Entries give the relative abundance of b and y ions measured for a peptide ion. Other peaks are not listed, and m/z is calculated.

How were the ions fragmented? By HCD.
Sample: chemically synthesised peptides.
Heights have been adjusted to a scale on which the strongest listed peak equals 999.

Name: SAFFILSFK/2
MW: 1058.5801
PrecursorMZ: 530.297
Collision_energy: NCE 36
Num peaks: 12
147.1128 345 y1+
159.0764 506 b2+
294.1812 476 y2+
306.1448 291 b3+
377.7285 15 y6++
381.2133 996 y3+
453.2133 55 b4+
494.2973 879 y4+
607.3813 999 y5+
754.4498 980 y6+
901.5182 447 y7+
972.5553 24 y8+

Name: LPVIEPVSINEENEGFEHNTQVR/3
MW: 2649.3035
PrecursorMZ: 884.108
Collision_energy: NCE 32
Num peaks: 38
175.1190 218 y1+
211.1441 810 b2+
274.1874 98 y2+
310.2125 999 b3+
377.7014 64 y6++
402.2459 100 y3+
423.2966 227 b4+
442.2227 29 y7++
503.2936 185 y4+
544.2676 80 y9++
552.3392 298 b5+
608.7889 21 y10++
617.3365 347 y5+
665.8104 54 y11++
730.3317 48 y12++
748.4603 37 b7+
754.3954 504 y6+
794.8530 66 y13++
835.4924 33 b8+
851.8745 195 y14++
883.4380 339 y7+
908.4164 104 y15++
951.9325 361 y16++
1001.4667 79 y17++
1030.5065 117 y8+
1049.9930 804 y18++
1062.6194 19 b10+
1087.5280 457 y9+
1114.5144 85 y19++
1171.0564 113 y20++
1216.5706 184 y10+
1220.5906 35 y21++
1330.6134 253 y11+
1459.6560 195 y12+
1588.6986 115 y13+
1702.7416 226 y14+
1815.8257 26 y15+
1902.8577 69 y16+

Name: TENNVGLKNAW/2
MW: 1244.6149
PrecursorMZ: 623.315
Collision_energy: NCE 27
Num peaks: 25
205.0972 717 y1+
231.0975 654 b2+
276.1343 223 y2+
345.1405 149 b3+
390.1772 70 y3+
394.2267 2 y7++
428.7298 4 b8++
451.2481 3 y8++
459.1834 354 b4+
485.7513 70 b9++
508.2696 52 y9++
518.2722 412 y4+
521.2698 142 b10++
558.2518 378 b5+
572.7909 13 y10++
631.3562 102 y5+
688.3777 999 y6+
728.3574 49 b7+
787.4461 206 y7+
856.4523 30 b8+
901.4890 118 y8+
970.4952 78 b9+
1015.5320 273 y9+
1041.5323 270 b10+
1144.5746 8 y10+

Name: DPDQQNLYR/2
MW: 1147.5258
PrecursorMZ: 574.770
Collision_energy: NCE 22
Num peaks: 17
175.1190 396 y1+
213.0870 341 b2+
328.1139 419 b3+
338.1823 680 y2+
411.2169 110 y6++
451.2664 202 y3+
456.1725 445 b4+
468.7303 332 y7++
517.2567 999 y8++
565.3093 705 y4+
584.2311 273 b5+
693.3679 858 y5+
698.2740 101 b6+
811.3581 237 b7+
821.4265 448 y6+
936.4534 497 y7+
974.4214 122 b8+

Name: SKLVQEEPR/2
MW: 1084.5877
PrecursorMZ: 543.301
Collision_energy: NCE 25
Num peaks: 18
175.1190 22 y1+
216.1343 734 b2+
272.1717 826 y2+
329.2183 332 b3+
329.6614 13 y5++
379.1956 6 y6++
401.2143 125 y3+
428.2867 290 b4+
435.7376 33 y7++
499.7851 126 y8++
530.2569 257 y4+
556.3453 70 b5+
658.3155 674 y5+
685.3879 68 b6+
757.3839 783 y6+
814.4305 373 b7+
870.4680 999 y7+
911.4833 6 b8+

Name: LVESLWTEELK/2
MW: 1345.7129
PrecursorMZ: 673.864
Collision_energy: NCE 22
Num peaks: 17
147.1128 188 y1+
213.1598 999 b2+
260.1969 86 y2+
342.2024 244 b3+
389.2395 57 y3+
429.2344 150 b4+
518.2820 113 y4+
542.3184 172 b5+
567.7875 145 y9++
617.3217 137 y10++
619.3297 320 y5+
728.3978 115 b6+
805.4091 694 y6+
829.4454 91 b7+
918.4931 178 y7+
1005.5251 380 y8+
1134.5677 896 y9+

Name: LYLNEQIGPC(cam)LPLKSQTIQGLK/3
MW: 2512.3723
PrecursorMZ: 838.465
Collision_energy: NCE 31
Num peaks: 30
147.1128 108 y1+
260.1969 36 y2+
277.1547 646 b2+
317.2183 102 y3+
390.2387 90 b3+
445.2769 111 y4+
501.8008 21 y9++
504.2816 44 b4+
558.3428 30 y10++
558.3610 30 y5+
606.8691 125 y11++
633.3243 61 b5+
659.4086 48 y6+
663.4112 44 y12++
761.3828 87 b6+
787.4672 29 y7+
791.9529 219 y14++
820.4636 999 y15++
874.4993 184 y8+
877.0057 349 y16++
941.0350 177 y17++
1002.5942 70 y9+
1005.5563 184 y18++
1062.5778 331 y19++
1115.6783 27 y10+
1119.1198 189 y20++
1212.7311 357 y11+
1325.8151 33 y12+
1582.8986 44 y14+
1639.9200 68 y15+

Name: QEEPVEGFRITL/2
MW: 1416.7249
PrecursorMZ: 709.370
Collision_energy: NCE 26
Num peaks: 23
132.1019 26 y1+
233.1496 87 y2+
258.1085 252 b2+
346.2336 9 y3+
387.1510 318 b3+
467.7715 6 y8++
502.3347 88 y4+
516.2979 498 y9++
580.8192 46 y10++
583.2722 18 b5+
593.2986 21 b10++
643.8224 63 b11++
649.4032 62 y5+
706.4246 484 y6+
712.3148 35 b6+
835.4672 466 y7+
916.4047 7 b8+
934.5356 91 y8+
1031.5884 999 y9+
1072.5059 13 b9+
1160.6310 286 y10+
1185.5898 18 b10+
1289.6736 34 y11+